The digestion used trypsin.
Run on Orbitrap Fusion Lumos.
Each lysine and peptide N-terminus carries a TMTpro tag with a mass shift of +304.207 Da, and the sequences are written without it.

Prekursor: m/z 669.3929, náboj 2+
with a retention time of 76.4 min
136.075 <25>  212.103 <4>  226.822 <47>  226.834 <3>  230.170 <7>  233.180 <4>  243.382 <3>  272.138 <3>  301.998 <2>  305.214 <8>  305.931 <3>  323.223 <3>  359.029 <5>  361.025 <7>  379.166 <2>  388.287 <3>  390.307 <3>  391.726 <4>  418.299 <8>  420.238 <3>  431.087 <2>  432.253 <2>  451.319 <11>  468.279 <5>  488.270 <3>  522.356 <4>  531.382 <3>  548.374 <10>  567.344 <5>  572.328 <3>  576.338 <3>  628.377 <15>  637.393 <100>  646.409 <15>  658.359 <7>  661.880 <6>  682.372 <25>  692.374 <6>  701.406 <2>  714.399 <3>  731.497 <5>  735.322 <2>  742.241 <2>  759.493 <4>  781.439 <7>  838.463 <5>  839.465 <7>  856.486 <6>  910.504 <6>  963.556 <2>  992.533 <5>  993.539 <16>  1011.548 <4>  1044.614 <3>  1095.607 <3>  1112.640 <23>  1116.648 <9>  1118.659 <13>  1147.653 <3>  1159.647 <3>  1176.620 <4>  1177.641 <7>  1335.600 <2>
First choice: ILDIM[Oxidation]GLSR
Chance of being right: 0.90
Modified residues: oxidation on M5; Molecular formula: C52[13C]7H105N13[15N]2O17S; Precursor error: +0.2 ppm; Cleavages seen: 6 of 8; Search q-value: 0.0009
Peak annotations: 432.25 -> y4, 692.37 -> y6, 418.30 -> b1, 531.38 -> b2, 646.41 -> b3, 759.49 -> b4, 963.56 -> b6, 628.38 -> y6-CH4SO, 856.49 -> y8-CH4SO, 390.31 -> a1, 731.50 -> a4, 637.39 -> parent-CH4SO²⁺, 305.21 -> cleaved tag